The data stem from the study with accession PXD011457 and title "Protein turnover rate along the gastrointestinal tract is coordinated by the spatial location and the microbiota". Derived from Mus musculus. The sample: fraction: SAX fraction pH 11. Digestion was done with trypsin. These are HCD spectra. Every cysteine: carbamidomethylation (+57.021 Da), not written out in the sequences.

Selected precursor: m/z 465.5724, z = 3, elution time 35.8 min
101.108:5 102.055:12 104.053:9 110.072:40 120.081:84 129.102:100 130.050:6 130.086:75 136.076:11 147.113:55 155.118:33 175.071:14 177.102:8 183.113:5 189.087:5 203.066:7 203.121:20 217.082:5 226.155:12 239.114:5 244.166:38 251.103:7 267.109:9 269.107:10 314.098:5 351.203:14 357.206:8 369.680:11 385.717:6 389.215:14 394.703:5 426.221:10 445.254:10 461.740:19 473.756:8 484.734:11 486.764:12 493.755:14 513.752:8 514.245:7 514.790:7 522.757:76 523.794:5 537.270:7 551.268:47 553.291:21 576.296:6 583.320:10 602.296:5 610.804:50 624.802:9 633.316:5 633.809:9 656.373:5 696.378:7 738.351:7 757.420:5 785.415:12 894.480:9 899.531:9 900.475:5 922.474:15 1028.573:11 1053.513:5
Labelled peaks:
- 101.11: imm(K)
- 102.06: imm(E)
- 120.08: imm(F)
- 129.10: y1-H2O
- 130.09: y1-NH3
- 147.11: y1
- 175.07: a2
- 203.07: b2
- 314.10: b3-H2O
- 351.20: y3
- 513.75: b9-H2O^2
- 514.25: b9-NH3^2
- 522.76: b9^2
- 523.79: y9-NH3^2
- 551.27: b10^2
- 624.80: b11^2
Top candidate: DSEARRTLDGFK, strong
Elemental formula: C58H95N19O21 | Theoretical neutral mass: 1393.6950 Da | Cleavages seen: 4 of 11 | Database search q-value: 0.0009 | Precursor neutral mass: 1393.695 Da | Order taken from the database: D1-S2, E3-D9